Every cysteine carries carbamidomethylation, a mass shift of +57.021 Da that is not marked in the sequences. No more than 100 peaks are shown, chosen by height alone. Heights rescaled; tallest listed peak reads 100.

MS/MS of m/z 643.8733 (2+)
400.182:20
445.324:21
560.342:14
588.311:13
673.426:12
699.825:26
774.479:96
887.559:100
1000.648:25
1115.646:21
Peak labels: 887.559 y8, 774.479 y7, 1000.648 y9, 1115.646 y10, 400.182 b4, 560.342 y5, 673.426 y6
Proposed peptides:
1. NGDIITIDIGKK - 0.99
Mods: none
Theoretical neutral mass: 1285.7242 Da
Precursor mass error: +6.1 ppm
Share of listed intensity explained: 83%
Bonds covered: 6 of 11

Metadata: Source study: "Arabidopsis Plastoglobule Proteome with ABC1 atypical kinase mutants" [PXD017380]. Organism: Arabidopsis thaliana. Recorded for this sample: strain: Col-0; time: 2.5 weeks growth; medium: soil, 16 hour photoperiod. Peptides were generated by digestion with trypsin. Spectrometer: Q Exactive.